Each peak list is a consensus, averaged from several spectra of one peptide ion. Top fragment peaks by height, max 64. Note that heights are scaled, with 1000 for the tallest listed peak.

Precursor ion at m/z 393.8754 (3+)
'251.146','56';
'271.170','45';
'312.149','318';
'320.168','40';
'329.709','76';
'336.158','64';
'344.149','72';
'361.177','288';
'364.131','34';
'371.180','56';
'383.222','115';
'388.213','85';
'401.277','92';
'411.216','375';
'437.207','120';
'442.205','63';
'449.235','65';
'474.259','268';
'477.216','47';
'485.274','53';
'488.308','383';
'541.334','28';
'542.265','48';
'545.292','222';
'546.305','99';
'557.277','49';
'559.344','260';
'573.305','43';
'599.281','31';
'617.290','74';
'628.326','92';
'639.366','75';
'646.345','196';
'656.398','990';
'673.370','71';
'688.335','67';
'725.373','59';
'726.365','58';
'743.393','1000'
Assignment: DAIHPTALADR
Estimated probability: 99%
PTMs: none | Formula: C50H82N16O17 | Theoretical neutral mass: 1178.6044 Da | Explained intensity: 46% | Cleavages seen: 5 of 10 | Order taken from the database: D1-H4, A9-R11
Matched peaks:
- 251.146: int IH
- 336.158: int HPT
- 344.149: y3-NH3+
- 361.177: y3+
- 371.180: int ALAD
- 383.222: int PTAL
- 437.207: b4+
- 474.259: y4+
- 545.292: y5+
- 546.305: y5+ M+1
- 617.290: b6-H2O+
- 628.326: y6-H2O+
- 646.345: y6+
- 688.335: b7-H2O+
- 726.365: y7-NH3+
- 743.393: y7+

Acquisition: The analysed material came from Zea mays. Dissociation method: CID.